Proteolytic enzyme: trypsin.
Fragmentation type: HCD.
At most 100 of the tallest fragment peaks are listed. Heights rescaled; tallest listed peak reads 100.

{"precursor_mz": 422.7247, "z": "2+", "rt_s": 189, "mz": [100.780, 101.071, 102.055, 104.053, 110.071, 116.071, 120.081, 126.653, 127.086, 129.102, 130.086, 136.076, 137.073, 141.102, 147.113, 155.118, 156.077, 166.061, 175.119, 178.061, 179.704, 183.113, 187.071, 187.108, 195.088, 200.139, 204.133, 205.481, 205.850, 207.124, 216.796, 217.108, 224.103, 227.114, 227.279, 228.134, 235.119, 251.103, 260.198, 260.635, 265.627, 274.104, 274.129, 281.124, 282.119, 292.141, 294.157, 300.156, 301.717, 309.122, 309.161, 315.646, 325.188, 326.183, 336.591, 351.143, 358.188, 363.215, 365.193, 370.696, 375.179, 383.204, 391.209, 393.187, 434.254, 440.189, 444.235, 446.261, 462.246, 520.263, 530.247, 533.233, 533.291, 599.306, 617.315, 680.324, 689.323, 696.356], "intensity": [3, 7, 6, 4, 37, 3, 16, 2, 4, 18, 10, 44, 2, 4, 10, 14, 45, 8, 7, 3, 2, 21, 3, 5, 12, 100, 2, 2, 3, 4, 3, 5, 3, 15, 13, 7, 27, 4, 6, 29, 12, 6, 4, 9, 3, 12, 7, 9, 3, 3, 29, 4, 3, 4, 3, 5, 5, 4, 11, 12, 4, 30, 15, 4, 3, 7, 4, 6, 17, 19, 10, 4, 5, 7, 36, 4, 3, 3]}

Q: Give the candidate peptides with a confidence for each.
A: NLPHGVAH
Chance of being right: 99%

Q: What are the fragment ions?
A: 110.071 [immonium H], 156.077 [y1], 195.088 [int(HG)], 200.139 [a2], 207.124 [int(PH-CO)], 227.114 [y2], 228.134 [b2], 235.119 [int(PH)], 260.635 [y5++], 292.141 [int(PHG)], 294.157 [int(HGV)], 309.161 [y6++], 325.188 [b3], 326.183 [y3], 365.193 [y4-H2O], 383.204 [y4], 391.209 [int(PHGV)], 434.254 [a4], 444.235 [b4-H2O], 462.246 [b4], 520.263 [y5], 617.315 [y6]